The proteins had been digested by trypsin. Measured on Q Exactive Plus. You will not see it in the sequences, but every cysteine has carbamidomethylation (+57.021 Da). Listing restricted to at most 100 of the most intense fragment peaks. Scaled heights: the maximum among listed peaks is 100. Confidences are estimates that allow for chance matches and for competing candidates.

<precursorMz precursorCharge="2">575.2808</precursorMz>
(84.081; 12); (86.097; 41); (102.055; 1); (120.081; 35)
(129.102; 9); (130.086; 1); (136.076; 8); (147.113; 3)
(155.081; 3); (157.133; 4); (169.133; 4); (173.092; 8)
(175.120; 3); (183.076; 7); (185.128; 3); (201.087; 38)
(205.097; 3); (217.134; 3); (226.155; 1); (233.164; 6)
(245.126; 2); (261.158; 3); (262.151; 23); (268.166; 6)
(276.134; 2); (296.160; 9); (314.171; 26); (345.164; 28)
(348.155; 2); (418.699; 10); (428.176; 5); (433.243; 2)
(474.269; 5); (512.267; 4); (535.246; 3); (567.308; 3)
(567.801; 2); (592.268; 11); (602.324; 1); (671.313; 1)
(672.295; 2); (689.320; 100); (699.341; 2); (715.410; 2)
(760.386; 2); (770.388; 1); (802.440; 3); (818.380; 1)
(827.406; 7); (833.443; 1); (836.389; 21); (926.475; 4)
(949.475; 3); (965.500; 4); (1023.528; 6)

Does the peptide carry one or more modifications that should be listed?
Nope.

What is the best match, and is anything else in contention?
EAIFPGGTDSR - 99%

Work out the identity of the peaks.
86.097 is immonium L/I; 102.055 is a1; 120.081 is immonium F; 155.081 is int PG; 157.133 is int AI-CO; 173.092 is a2; 175.120 is y1; 183.076 is b2-H2O; 185.128 is int AI; 201.087 is b2; 233.164 is int IF-CO; 245.126 is y2-NH3; 261.158 is int IF; 262.151 is y2; 296.160 is b3-H2O; 314.171 is b3; 345.164 is y7 2+; 418.699 is y8 2+; 428.176 is int PGGTD; 535.246 is y5; 592.268 is y6; 671.313 is y7-H2O; 672.295 is y7-NH3; 689.320 is y7; 818.380 is y8-H2O; 836.389 is y8; 949.475 is y9

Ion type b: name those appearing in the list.
b2 and b3.

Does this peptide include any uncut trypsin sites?
No.

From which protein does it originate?
N-acyl-aliphatic-L-amino acid amidohydrolase (NEZAVI_LOCUS5931, A0A9P0H5B7), residues 334 to 344.

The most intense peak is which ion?
For m/z 689.320, the assignment is y7: the last 7 residues (PGGTDSR), charge 1+.